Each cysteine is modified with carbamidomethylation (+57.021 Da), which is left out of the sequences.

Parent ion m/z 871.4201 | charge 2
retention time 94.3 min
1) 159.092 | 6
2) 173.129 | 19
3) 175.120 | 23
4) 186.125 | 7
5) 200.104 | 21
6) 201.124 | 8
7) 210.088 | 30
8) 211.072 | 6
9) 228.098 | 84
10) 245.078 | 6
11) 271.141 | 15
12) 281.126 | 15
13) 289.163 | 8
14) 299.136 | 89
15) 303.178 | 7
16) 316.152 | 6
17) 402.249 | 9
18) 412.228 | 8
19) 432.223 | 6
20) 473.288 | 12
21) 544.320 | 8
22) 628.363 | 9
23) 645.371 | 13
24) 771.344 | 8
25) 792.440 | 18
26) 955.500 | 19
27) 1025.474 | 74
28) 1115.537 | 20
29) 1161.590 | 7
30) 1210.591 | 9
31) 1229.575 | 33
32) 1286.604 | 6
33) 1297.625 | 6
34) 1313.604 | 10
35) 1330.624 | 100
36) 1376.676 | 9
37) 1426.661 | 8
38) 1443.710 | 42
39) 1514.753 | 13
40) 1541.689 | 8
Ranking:
* [+42.0106]-NAAITNCYFTAAINR 70%
* something else 30%
Fragment assignments:
| m/z | ion |
|---|---|
| 1330.624 | y11 |
| 299.136 | b3 |
| 228.098 | b2 |
| 1443.710 | y12 |
| 1229.575 | y10 |
| 210.088 | b2-H2O |
| 175.120 | y1 |
| 200.104 | a2 |
| 1115.537 | y9 |
| 955.500 | y8 |
| 792.440 | y7 |
| 281.126 | b3-H2O |
| 271.141 | a3 |
| 1514.753 | y13 |
| 645.371 | y6 |
| 473.288 | y4 |
| 1313.604 | y11-NH3 |
| 402.249 | y3 |
| 289.163 | y2 |
| 544.320 | y5 |
| 211.072 | b2-NH3 |

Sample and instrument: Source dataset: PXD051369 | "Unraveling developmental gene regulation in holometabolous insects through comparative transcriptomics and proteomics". The sample material stems from Bombyx mori. Developmental time course of the silkworm Bombyx mori covering egg, larval, pupal and adult stages, profiled by paired proteomics and 3' RNA-seq from the same whole-animal samples. Five pooled replicates per timepoint were measured by label-free single-shot proteomics to characterise stage-specific protein dynamics and compare them with transcripts and with Drosophila melanogaster. Experimental condition: material: whole animal; time: pupa, day 3 post-pupation; stage: pupa. Peptides were produced with trypsin as the protease. The mass spectrometer used was Orbitrap Exploris 480, with HCD as the fragmentation method.